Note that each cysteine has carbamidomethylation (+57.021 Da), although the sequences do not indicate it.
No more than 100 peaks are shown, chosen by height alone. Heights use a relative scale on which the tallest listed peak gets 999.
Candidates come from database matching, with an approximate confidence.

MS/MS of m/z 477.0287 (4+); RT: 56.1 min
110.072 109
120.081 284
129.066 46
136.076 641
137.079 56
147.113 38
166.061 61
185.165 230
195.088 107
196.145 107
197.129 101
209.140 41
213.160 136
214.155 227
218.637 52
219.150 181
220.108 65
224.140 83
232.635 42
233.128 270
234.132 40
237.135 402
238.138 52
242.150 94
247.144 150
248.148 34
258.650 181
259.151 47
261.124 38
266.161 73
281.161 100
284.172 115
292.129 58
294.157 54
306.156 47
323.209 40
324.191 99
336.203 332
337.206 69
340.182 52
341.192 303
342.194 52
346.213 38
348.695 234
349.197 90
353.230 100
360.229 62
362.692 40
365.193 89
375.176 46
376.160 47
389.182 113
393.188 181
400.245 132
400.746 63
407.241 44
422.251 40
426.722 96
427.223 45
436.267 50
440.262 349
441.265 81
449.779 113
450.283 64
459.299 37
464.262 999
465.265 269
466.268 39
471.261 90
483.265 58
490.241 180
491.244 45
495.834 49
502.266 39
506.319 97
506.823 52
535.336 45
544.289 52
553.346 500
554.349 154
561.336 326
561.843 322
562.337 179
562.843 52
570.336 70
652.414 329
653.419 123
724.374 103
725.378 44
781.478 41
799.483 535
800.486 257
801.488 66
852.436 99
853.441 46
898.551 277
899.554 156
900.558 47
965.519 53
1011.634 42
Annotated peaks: y1 +K (147.113), y2 +H (284.172), y3 +G (341.192), y4 +V (440.262), y5 +L (553.346), y6 +V (652.414), y7 +F (799.483), y7^2+ (400.245), y8 +V (898.551), y8^2+ (449.779), y9 +I (1011.634), y9^2+ (506.319), y2-H2O (266.161), y4-H2O (422.251), int(VGH) (294.157), int(VFV) (346.213), int(IVF) (360.229), int(HVQ) (365.193), int(QPY) (389.182), int(LVGH) (407.241), int(IVFV) (459.299), int(PYQI) (502.266), immonium H (110.072), immonium F (120.081), immonium Y (136.076), immonium Y M+1 (137.079), y3 M+1 (342.194), y7^2+ M+1 (400.746), y4 M+1 (441.265), y8^2+ M+1 (450.283), y9^2+ M+1 (506.823), y5 M+1 (554.349), y6 M+1 (653.419), y7 M+1 (800.486), y7 M+2 (801.488), y8 M+1 (899.554), y8 M+2 (900.558)
Peptide: (ac)-VHVQPYQIVFVLVGHK
Estimated confidence: fairly confident
Mods: acetylation on the N-terminus
Theoretical neutral mass: 1904.0672 Da
Share of listed intensity explained: 42%
Organism: Homo sapiens
Precursor neutral mass: 1904.086 Da
Residues the ladder does not order: V1-Q7

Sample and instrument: The sample derives from Homo sapiens. Digested with trypsin. Peptides were fragmented with HCD.